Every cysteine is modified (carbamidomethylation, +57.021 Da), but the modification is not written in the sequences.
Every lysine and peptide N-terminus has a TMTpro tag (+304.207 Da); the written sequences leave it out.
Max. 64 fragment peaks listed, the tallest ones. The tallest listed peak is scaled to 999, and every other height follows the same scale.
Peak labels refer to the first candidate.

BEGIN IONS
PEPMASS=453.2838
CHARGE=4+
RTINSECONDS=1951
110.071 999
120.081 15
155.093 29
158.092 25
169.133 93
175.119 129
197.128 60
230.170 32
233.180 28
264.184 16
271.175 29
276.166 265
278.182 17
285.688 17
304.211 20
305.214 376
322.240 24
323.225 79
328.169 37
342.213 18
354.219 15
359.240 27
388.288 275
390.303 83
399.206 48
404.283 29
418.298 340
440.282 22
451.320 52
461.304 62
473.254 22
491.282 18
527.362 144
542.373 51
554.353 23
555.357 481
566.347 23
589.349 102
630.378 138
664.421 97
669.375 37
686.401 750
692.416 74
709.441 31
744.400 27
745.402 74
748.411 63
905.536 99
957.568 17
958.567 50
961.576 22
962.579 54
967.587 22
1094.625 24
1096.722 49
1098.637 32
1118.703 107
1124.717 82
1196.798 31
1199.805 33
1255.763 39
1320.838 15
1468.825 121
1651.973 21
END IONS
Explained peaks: [(175.119, "y1 +R"), (359.240, "y3 +AL"), (589.349, "y5 +VM"), (686.401, "y6 +P"), (1118.703, "y7 +K"), (1255.763, "y8 +H"), (418.298, "b1 +L"), (555.357, "b2 +H"), (278.182, "b2^2+"), (692.416, "b3 +H"), (1124.717, "b4 +K"), (1320.838, "b6 +PV"), (158.092, "y1-NH3"), (271.175, "y2-NH3"), (342.213, "y3-NH3"), (473.254, "y4-NH3"), (669.375, "y6-NH3"), (554.353, "b4-NH3^2+"), (390.303, "a1"), (527.362, "a2"), (664.421, "a3"), (1096.722, "a4"), (169.133, "internal PV-CO"), (197.128, "internal PV"), (328.169, "internal PVM"), (399.206, "internal PVMA"), (110.071, "Imm-H"), (305.214, "tag ion")]
Proposed sequence: LHHKPVMALR
Probability correct: 0.99
PTMs: only the fixed ones | Molecular formula: C70[13C]14H142N20[15N]4O17S | Calculated mass: 1809.1057 Da | Precursor mass error: +0.2 ppm | Intensity explained: 69% | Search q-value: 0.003 | From protein: Alpha-aminoadipic semialdehyde synthase, mitochondrial (Aass, A2VCW9) | Measured neutral mass: 1809.106 Da | Residues whose order the peaks leave open: A8-L9

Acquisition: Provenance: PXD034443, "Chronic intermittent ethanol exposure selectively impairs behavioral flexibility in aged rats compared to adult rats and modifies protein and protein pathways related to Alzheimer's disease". Biological source: Rattus norvegicus. Conditions of this sample: material: hippocampus; time: aged (70 weeks old at start); tmt mix: ethanol gavage and water gavage rats; fraction: 22. enzyme=trypsin. Acquired on Q Exactive HF.